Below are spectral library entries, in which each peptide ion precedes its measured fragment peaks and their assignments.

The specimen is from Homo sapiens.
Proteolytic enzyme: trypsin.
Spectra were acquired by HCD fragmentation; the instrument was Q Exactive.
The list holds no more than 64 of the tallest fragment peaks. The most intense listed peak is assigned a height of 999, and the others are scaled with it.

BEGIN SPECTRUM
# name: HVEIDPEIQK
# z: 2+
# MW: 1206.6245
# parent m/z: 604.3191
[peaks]
1) [110.071,999] "imm(H)"
2) [200.102,857]
3) [209.139,851] "a2"
4) [1008.509,730]
5) [237.134,618] "b2"
6) [751.371,504]
7) [614.349,466] "y5"
8) [136.075,460]
9) [594.286,452] "b5"
10) [175.118,449]
11) [86.096,435] "imm(L/I)"
12) [183.076,425]
13) [937.470,410]
14) [473.280,403]
15) [89.071,327]
16) [129.102,290] "y1-H2O"
17) [258.143,264] "y2-NH3"
18) [820.379,261] "b7"
19) [227.102,256]
20) [740.370,250]
21) [348.165,207] "b3-H2O"
22) [257.159,197] "y2-H2O"
23) [84.044,196] "imm(E-H2O)"
24) [159.076,193]
25) [84.081,190] "imm(K-NH3)"
26) [101.071,188] "imm(Q)"
27) [850.437,185]
28) [147.112,181] "y1"
29) [240.133,176]
30) [588.307,171]
31) [488.281,171]
32) [271.139,169]
33) [164.118,156]
34) [275.170,148] "y2"
35) [166.049,145]
36) [388.254,136] "y3"
37) [130.086,134] "y1-NH3"
38) [971.499,132] "y8"
39) [617.323,131]
40) [366.176,131] "b3"
41) [874.472,131]
42) [102.055,130] "imm(E)"
43) [120.080,128]
44) [131.081,115]
45) [645.403,112]
46) [201.123,97]
47) [172.107,97]
48) [479.260,95] "b4"
49) [374.213,94]
50) [260.087,93]
51) [129.066,90]
52) [760.428,87]
53) [138.066,85]
54) [342.128,82] "int. DPE"
55) [417.245,82]
56) [1037.531,80]
57) [286.150,76]
58) [1070.575,76] "y9"
59) [229.116,75]
60) [155.081,75]
61) [269.124,75]
62) [171.148,74]
63) [340.187,71] "int. PEI"
64) [226.118,71]
END SPECTRUM
ID confidence: 99%

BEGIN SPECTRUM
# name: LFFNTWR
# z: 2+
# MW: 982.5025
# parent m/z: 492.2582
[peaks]
1) [120.081,999] "imm(F)"
2) [86.097,928] "imm(L/I)"
3) [723.355,594] "y5"
4) [233.164,405] "a2"
5) [110.071,329]
6) [175.118,233] "y1"
7) [576.288,206] "y4"
8) [147.112,193]
9) [870.419,185] "y6"
10) [193.108,175]
11) [72.081,174]
12) [269.106,167]
13) [70.065,161]
14) [136.075,149]
15) [129.102,138]
16) [159.091,132] "imm(W)"
17) [130.086,114]
18) [529.296,111]
19) [260.197,107]
20) [84.081,97]
21) [456.188,83]
22) [308.115,76]
23) [559.257,75] "y4-NH3"
24) [279.169,73]
25) [261.158,73] "b2"
26) [185.164,67]
27) [187.143,63]
28) [92.661,62]
29) [455.182,61]
30) [437.174,59]
31) [213.158,58]
32) [170.059,58]
33) [267.149,58]
34) [462.243,57] "y3"
35) [587.295,54]
36) [644.327,54]
37) [263.083,53]
38) [577.284,53]
39) [344.170,52] "y2-NH3"
40) [197.128,52]
41) [199.180,51]
42) [92.667,49]
43) [186.123,48]
44) [288.133,46] "int. TW"
45) [215.139,46]
46) [417.243,44]
47) [706.330,43] "y5-NH3"
48) [201.123,43]
49) [361.197,42] "y2"
50) [84.045,42]
51) [355.195,40]
52) [227.174,38]
53) [288.202,38]
54) [126.221,36]
55) [158.092,35] "y1-NH3"
56) [173.128,35]
57) [244.128,34]
58) [715.368,34]
59) [439.157,34]
60) [112.086,33] "imm(R-NH3)"
61) [101.071,33]
62) [363.164,32] "int. FNT"
63) [86.091,32]
64) [130.065,30]
END SPECTRUM
ID confidence: 99%

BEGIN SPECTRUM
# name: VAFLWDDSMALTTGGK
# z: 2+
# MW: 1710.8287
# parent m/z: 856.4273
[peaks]
1) [120.080,999] "imm(F)"
2) [136.075,516]
3) [318.181,448] "b3"
4) [1095.497,406] "y11"
5) [1213.682,404]
6) [171.112,401] "b2"
7) [201.123,375]
8) [159.091,373] "imm(W)"
9) [1281.566,337] "y12"
10) [227.101,323]
11) [199.180,308]
12) [261.156,307] "y3"
13) [235.107,305]
14) [175.118,304]
15) [233.164,289]
16) [463.258,265] "y5"
17) [362.204,247] "y4"
18) [213.159,234]
19) [1037.540,234]
20) [129.101,229] "y1-H2O"
21) [749.364,229]
22) [576.335,219] "y6"
23) [130.064,207]
24) [865.446,199] "y9"
25) [529.306,194]
26) [185.164,190]
27) [197.127,187]
28) [147.112,186] "y1"
29) [155.080,184]
30) [273.159,182]
31) [341.186,179]
32) [227.175,174]
33) [143.117,172] "a2"
34) [173.127,170]
35) [284.122,168]
36) [249.159,168]
37) [647.366,166] "y7"
38) [125.170,166]
39) [332.123,165]
40) [216.096,161] "int. TGG"
41) [277.153,160]
42) [284.196,158]
43) [243.133,155]
44) [1358.635,154]
45) [254.149,154]
46) [662.322,151]
47) [199.107,151]
48) [229.117,147]
49) [226.117,147]
50) [1486.689,144]
51) [1187.579,143]
52) [211.143,143]
53) [242.150,138]
54) [228.134,137]
55) [200.139,137]
56) [981.484,133]
57) [127.086,133]
58) [183.148,131]
59) [1511.778,129]
60) [968.491,128]
61) [215.138,127]
62) [1400.720,127]
63) [951.978,126]
64) [286.139,126]
END SPECTRUM
ID confidence: 90%

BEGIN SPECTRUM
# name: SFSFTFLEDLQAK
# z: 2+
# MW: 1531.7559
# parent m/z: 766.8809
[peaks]
1) [207.112,999] "a2"
2) [120.080,908] "imm(F)"
3) [179.048,654]
4) [235.106,437] "b2"
5) [292.131,290]
6) [136.075,283]
7) [816.441,266] "y7"
8) [304.128,256] "b3-H2O"
9) [963.506,253] "y8"
10) [1064.558,203] "y9"
11) [127.086,172]
12) [322.138,166] "b3"
13) [162.091,152]
14) [233.164,145] "int. FL-CO"
15) [162.021,143]
16) [459.288,140] "y4"
17) [703.352,138] "y6"
18) [249.122,129] "int. FT"
19) [318.142,121] "int. SFT-H2O"
20) [185.164,118]
21) [359.190,116]
22) [358.158,111] "int. LED"
23) [129.102,111] "y1-H2O"
24) [964.493,110]
25) [133.060,109]
26) [275.173,109]
27) [133.042,108]
28) [159.091,108]
29) [1065.544,107]
30) [851.451,107]
31) [147.112,105] "y1"
32) [574.310,103] "y5"
33) [1298.636,98] "y11"
34) [201.123,96] "y2-NH3"
35) [346.206,95] "y3"
36) [922.486,93]
37) [218.149,93] "y2"
38) [329.181,89] "y3-NH3"
39) [227.101,85]
40) [246.142,85]
41) [336.153,84] "int. SFT"
42) [229.117,82] "int. DL"
43) [126.880,79]
44) [284.123,78]
45) [213.159,78]
46) [303.169,78]
47) [939.520,77]
48) [157.133,74]
49) [110.071,71]
50) [221.128,71] "int. FT-CO"
51) [505.225,67] "int. FLED"
52) [567.307,66]
53) [243.132,66] "int. LE"
54) [231.111,65] "int. FT-H2O"
55) [175.118,64]
56) [185.126,62]
57) [871.422,62]
58) [261.158,61] "int. FL"
59) [817.434,60]
60) [130.085,59] "y1-NH3"
61) [215.137,58] "int. LE-CO"
62) [1287.524,58]
63) [130.064,56]
64) [211.143,56]
END SPECTRUM
ID confidence: 90%